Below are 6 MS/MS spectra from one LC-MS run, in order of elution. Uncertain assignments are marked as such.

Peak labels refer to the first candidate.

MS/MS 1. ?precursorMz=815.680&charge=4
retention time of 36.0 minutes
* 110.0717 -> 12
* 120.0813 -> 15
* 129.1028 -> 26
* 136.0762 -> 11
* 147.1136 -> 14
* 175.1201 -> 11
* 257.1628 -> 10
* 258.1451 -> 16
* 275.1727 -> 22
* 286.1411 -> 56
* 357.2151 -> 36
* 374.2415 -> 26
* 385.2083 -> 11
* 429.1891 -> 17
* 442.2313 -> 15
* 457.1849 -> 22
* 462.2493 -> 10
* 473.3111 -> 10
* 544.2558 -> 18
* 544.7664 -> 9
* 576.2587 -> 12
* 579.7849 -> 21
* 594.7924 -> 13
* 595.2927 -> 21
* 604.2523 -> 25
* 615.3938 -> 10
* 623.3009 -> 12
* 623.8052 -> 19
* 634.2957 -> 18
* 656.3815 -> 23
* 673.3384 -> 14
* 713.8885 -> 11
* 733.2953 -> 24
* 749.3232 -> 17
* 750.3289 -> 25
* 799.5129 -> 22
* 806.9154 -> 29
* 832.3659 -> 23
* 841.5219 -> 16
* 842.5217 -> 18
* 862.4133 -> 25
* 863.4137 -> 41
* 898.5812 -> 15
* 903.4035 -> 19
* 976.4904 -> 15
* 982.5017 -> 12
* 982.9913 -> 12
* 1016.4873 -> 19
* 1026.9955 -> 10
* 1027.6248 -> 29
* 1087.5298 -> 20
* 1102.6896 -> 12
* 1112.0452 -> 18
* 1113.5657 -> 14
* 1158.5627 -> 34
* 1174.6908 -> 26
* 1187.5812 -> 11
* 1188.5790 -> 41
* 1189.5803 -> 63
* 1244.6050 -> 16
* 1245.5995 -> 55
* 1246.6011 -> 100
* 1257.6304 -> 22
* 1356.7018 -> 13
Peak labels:
120.0813  imm F
136.0762  imm Y
175.1201  y1
982.5017  y16²⁺
1113.5657  y18²⁺
1356.7018  y22-NH3²⁺
Proposed peptides: {"RFGVADKFIYVDQFSDISKEEIQQQLR": "uncertain, 60%"}
Probably mixed in: GFDHFEVALAAVVQK [z=2] - y1 147.1136, y2 275.1727, y3 374.2415, b4 457.1849, y4 473.3111, b5 604.2523, b6 733.2953, b7 832.3659, b8 903.4035, b9 1016.4873, b11 1158.5627, y11 1174.6908, b12 1257.6304

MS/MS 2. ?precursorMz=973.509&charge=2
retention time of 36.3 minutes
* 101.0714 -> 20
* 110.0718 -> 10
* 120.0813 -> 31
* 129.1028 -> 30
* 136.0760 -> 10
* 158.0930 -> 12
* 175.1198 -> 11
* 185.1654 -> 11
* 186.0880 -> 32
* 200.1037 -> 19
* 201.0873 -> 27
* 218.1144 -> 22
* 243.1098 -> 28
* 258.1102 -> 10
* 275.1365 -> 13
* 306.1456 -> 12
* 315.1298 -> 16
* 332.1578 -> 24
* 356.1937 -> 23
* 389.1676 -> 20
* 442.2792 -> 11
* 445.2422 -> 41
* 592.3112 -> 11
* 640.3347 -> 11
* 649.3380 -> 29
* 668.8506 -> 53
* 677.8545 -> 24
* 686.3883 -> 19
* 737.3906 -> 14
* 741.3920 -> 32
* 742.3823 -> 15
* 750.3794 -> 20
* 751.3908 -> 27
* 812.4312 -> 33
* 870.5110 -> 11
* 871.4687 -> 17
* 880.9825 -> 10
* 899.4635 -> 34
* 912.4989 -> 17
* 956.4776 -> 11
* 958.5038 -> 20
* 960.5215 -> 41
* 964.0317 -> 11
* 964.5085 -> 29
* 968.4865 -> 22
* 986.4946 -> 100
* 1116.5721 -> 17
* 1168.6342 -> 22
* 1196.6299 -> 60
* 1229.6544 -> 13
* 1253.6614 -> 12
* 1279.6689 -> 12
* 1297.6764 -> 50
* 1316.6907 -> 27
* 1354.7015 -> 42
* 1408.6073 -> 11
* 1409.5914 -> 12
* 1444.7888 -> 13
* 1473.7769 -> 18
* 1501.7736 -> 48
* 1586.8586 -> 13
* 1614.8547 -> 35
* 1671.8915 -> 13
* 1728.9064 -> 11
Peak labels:
101.0714  imm Q
120.0813  imm F
158.0930  internal GQ-CO
185.1654  a2
186.0880  internal GQ
200.1037  y2-H2O
201.0873  y2-NH3
218.1144  y2
243.1098  internal GGQ
258.1102  y3-NH3
275.1365  y3
306.1456  internal TGF
315.1298  y4-NH3
332.1578  y4
356.1937  internal LGGQ
445.2422  y5
592.3112  y6
640.3347  b13-H2O²⁺
649.3380  y7
668.8506  b14-H2O²⁺
677.8545  b14²⁺
741.3920  b7
742.3823  b15-H2O²⁺
750.3794  y8
751.3908  b15²⁺
812.4312  b8
871.4687  a9
899.4635  b9
958.5038  a10
960.5215  y10
964.5085  precursor-H2O²⁺
968.4865  b10-H2O
986.4946  b10
1116.5721  y12-H2O
1168.6342  a12
1196.6299  b12
1279.6689  b13-H2O
1297.6764  b13
1354.7015  b14
1473.7769  a15
1501.7736  b15
1586.8586  a16
1614.8547  b16
1671.8915  b17
1728.9064  b18
Proposed peptides: {"VLDGRAEASSPLTGFLGGQA": "secure, 99%"}

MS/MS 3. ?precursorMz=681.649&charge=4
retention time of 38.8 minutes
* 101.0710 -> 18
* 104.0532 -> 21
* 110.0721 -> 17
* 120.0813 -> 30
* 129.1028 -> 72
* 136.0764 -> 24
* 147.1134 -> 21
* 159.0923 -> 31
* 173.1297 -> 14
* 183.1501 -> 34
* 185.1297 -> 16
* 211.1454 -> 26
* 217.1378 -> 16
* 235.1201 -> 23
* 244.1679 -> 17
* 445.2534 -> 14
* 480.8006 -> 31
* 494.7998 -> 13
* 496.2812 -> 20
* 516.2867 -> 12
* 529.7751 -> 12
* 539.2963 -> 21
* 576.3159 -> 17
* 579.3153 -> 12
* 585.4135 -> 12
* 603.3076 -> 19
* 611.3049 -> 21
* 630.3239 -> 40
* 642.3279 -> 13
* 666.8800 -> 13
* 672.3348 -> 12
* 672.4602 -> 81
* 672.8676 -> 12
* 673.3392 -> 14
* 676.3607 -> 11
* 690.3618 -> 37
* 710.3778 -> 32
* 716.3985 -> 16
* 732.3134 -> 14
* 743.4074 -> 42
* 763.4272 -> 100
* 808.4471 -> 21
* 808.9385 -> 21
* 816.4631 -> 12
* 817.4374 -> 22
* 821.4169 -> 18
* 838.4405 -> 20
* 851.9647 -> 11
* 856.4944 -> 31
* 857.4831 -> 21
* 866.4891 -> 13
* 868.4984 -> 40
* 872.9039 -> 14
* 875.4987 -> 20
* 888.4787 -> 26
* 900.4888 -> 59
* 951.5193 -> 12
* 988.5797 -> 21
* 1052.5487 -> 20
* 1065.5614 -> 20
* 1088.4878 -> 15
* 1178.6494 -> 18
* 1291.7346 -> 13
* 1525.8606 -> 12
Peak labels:
101.0710  imm Q
110.0721  imm H
120.0813  imm F
129.1028  y1-H2O
136.0764  imm Y
147.1134  y1
494.7998  b9²⁺
496.2812  y4
611.3049  y5
710.3778  y6
763.4272  y13²⁺
821.4169  y7-NH3
838.4405  y7
857.4831  b8-H2O
868.4984  y15²⁺
875.4987  b8
951.5193  y8
988.5797  b9
1065.5614  y9
1178.6494  y10
1291.7346  y11
1525.8606  y13
Proposed peptides: {"KFGKIDVSLPIPHLLNLQVDSYVK": "secure, 99%"}

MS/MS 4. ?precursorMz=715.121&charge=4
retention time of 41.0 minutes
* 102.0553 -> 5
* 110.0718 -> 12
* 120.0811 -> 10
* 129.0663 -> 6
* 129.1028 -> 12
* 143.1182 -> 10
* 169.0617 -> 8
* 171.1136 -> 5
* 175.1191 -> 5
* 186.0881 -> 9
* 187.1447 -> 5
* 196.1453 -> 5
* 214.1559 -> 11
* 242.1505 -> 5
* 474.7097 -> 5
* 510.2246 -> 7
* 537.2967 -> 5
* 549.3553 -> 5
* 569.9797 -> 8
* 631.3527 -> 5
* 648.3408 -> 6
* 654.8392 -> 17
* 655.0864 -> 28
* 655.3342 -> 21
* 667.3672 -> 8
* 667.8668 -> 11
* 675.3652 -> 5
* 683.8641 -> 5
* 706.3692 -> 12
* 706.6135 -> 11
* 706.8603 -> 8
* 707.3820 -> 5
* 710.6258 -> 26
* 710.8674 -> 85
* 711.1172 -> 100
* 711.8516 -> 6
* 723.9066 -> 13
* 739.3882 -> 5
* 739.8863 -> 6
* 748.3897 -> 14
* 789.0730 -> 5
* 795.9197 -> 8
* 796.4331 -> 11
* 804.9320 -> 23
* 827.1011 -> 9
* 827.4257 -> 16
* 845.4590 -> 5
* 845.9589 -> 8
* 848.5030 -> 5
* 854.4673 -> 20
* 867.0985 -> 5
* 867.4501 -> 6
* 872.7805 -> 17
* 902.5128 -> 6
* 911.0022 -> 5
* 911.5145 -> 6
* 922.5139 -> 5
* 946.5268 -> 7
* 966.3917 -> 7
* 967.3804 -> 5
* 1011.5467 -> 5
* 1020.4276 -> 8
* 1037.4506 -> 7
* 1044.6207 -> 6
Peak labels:
102.0553  imm E
110.0718  imm H
175.1191  y1
214.1559  a2
242.1505  b2
474.7097  b8-H2O²⁺
510.2246  b9-H2O²⁺
569.9797  y13³⁺
631.3527  y15³⁺
654.8392  y21⁴⁺
655.0864  y21⁴⁺+i
655.3342  y21⁴⁺+2i
675.3652  y10-NH3²⁺
683.8641  y10²⁺
706.3692  y5
707.3820  y17³⁺
710.6258  precursor-H2O⁴⁺
710.8674  precursor-NH3⁴⁺
711.1172  precursor-NH3⁴⁺+i
739.3882  y11-H2O²⁺
739.8863  y11-NH3²⁺
748.3897  y11²⁺
795.9197  y12-H2O²⁺
804.9320  y12²⁺
827.1011  y20³⁺
845.4590  y13-H2O²⁺
845.9589  y13-NH3²⁺
854.4673  y13²⁺
872.7805  y21³⁺
911.0022  y14²⁺
946.5268  y15²⁺
1020.4276  b9-NH3
1037.4506  b9
Proposed peptides: {"QIHDEDVEALVLEEVYRIPDRYR": "secure, 99%"}

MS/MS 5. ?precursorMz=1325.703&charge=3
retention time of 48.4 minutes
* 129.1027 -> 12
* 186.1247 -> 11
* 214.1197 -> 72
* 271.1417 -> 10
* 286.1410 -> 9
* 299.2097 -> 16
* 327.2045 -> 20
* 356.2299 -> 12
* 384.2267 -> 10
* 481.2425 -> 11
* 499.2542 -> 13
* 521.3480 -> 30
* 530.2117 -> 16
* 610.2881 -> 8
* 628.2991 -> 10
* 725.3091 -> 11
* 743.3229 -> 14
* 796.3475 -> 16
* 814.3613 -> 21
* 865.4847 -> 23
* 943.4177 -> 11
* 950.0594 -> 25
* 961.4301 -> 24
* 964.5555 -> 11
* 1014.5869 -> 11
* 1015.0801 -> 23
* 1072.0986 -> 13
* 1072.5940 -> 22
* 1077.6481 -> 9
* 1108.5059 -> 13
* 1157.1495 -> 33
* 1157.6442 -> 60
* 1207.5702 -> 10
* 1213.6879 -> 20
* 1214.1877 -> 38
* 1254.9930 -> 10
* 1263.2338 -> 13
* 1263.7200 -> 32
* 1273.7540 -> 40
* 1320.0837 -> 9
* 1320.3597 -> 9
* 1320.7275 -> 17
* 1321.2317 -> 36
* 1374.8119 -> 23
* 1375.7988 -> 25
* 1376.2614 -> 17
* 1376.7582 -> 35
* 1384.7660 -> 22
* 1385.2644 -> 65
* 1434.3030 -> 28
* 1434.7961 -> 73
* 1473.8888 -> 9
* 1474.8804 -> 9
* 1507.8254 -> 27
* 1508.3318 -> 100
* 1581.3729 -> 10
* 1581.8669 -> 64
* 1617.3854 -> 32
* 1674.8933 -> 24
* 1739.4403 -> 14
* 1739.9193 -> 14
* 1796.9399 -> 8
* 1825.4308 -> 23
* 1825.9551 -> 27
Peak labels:
129.1027  y1-H2O
186.1247  a3
214.1197  b3
286.1410  internal LGD
299.2097  a4
327.2045  b4
356.2299  a5
384.2267  b5
481.2425  b6-H2O
499.2542  b6
521.3480  y4
610.2881  b7-H2O
628.2991  b7
725.3091  b8-H2O
743.3229  b8
796.3475  b9-H2O
814.3613  b9
865.4847  y7
943.4177  b10-H2O
950.0594  y17²⁺
961.4301  b10
964.5555  y8
1014.5869  y18²⁺
1015.0801  y18²⁺+i
1072.0986  y19²⁺
1072.5940  y19²⁺+i
1077.6481  y9
1108.5059  b11
1157.1495  y21²⁺
1157.6442  y21²⁺+i
1207.5702  b12
1213.6879  y22²⁺
1214.1877  y22²⁺+i
1263.2338  y23²⁺
1273.7540  y11
1320.7275  y24²⁺
1321.2317  y24²⁺+i
1374.8119  y12
1376.2614  y25-NH3²⁺
1376.7582  y25-NH3²⁺+i
1384.7660  y25²⁺
1385.2644  y25²⁺+i
1434.3030  y26²⁺
1434.7961  y26²⁺+i
1473.8888  y13
1474.8804  y13+i
1507.8254  y27²⁺
1581.3729  y28²⁺
Proposed peptides: {"GGVLGDEDAFFVQDVLGLDEPAEKVTPVLVTQDFKVK": "secure, 99%"}

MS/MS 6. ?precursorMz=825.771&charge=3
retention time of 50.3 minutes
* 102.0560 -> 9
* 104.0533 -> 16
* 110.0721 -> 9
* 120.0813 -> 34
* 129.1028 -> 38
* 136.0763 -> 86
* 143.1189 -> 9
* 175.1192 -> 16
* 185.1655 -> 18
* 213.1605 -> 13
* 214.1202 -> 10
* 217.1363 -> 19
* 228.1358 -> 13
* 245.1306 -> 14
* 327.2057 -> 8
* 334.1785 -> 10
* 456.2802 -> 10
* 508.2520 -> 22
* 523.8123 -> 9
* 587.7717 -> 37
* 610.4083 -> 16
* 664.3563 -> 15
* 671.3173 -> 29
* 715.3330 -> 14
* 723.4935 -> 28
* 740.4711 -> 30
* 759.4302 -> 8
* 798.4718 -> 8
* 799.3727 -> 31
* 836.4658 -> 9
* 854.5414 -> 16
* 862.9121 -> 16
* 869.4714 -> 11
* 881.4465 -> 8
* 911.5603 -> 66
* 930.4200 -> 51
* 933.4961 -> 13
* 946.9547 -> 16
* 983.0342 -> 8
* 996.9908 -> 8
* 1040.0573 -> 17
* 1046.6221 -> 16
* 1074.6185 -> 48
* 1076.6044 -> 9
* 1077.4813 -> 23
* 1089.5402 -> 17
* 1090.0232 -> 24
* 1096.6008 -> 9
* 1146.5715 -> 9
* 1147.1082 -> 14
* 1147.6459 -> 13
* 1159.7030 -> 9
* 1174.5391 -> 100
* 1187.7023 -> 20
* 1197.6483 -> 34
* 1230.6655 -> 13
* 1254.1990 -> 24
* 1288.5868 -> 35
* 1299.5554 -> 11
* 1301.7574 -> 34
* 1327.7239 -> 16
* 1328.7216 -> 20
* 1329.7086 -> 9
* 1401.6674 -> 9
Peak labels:
102.0560  imm E
104.0533  imm M
120.0813  imm F
136.0763  imm Y
175.1192  y1
185.1655  internal LV-CO
213.1605  internal LV
217.1363  internal LM-CO
228.1358  internal LN
245.1306  internal LM
334.1785  internal GYL
456.2802  b9²⁺
508.2520  y4
587.7717  y9²⁺
610.4083  b6
671.3173  y5
723.4935  b7
799.3727  y6
854.5414  b8
911.5603  b9
930.4200  y7
1046.6221  a10
1074.6185  b10
1077.4813  y8
1159.7030  a11
1174.5391  y9
1187.7023  b11
1288.5868  y10
1301.7574  b12
1401.6674  y11
Proposed peptides: {"LRAGLVLMGYLNPFMQYGFER": "secure, 99%"}

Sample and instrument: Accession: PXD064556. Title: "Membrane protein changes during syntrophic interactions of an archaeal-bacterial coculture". The study's record names Nitratidesulfovibrio vulgaris str. Hildenborough and Methanococcus maripaludis S2. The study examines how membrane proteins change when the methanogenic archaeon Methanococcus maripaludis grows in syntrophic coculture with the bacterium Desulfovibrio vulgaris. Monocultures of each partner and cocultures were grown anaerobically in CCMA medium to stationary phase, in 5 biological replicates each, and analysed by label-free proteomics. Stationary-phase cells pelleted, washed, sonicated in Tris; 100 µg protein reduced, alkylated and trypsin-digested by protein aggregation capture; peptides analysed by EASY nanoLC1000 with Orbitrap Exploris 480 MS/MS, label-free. Protein digestion was performed with trypsin. Fragmentation: HCD; instrument: Orbitrap Exploris 480.